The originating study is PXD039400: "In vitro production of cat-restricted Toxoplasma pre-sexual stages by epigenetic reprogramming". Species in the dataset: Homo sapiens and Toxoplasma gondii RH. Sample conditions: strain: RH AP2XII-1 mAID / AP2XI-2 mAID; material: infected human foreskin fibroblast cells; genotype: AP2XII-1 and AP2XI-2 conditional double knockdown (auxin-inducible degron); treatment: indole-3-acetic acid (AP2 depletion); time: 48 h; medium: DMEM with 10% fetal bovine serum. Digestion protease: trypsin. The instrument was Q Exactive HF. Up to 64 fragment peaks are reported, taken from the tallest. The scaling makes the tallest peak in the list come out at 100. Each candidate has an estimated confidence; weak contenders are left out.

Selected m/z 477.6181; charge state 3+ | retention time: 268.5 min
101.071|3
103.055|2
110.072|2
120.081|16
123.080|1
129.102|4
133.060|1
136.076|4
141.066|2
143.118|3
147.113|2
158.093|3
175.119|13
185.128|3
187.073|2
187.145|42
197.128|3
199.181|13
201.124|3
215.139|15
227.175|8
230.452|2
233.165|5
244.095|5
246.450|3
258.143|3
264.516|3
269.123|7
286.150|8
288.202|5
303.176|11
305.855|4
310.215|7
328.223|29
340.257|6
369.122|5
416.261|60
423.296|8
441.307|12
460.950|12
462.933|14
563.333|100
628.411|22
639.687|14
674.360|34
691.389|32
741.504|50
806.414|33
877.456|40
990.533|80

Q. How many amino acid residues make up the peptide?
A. Residues: 12.

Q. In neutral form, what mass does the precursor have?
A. 1429.832 Da, where the mass equals 3 times (m/z − 1.00728).

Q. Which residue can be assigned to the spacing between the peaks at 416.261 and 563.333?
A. The interval measures 147.072 and matches phenylalanine (F), residue mass 147.068.

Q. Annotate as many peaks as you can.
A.
| m/z | ion |
|---|---|
| 175.119 | y1 +R |
| 303.176 | y2 +Q |
| 416.261 | y3 +L |
| 563.333 | y4 +F |
| 691.389 | y5 +Q |
| 806.414 | y6 +D |
| 877.456 | y7 +A |
| 990.533 | y8 +L |
| 215.139 | b2 +TI |
| 328.223 | b3 +L |
| 441.307 | b4 +L |
| 158.093 | y1-NH3 |
| 286.150 | y2-NH3 |
| 674.360 | y5-NH3 |
| 197.128 | b2-H2O |
| 310.215 | b3-H2O |
| 423.296 | b4-H2O |
| 187.145 | a2 |
| 185.128 | int LA |
| 187.073 | int AD |
| 199.181 | int IL-CO |
| 227.175 | int IL |
| 244.095 | int DQ |
| 340.257 | int ILL |
| 101.071 | immonium Q |
| 120.081 | immonium F |

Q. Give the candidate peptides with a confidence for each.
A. TILLLADQFLQR 0.99

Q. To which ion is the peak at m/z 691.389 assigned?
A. m/z 691.389, ion y5, the last 5 residues (QFLQR), charge 1+.

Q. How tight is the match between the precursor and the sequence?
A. Error in ppm: +2.2 (calculated m/z 477.6170).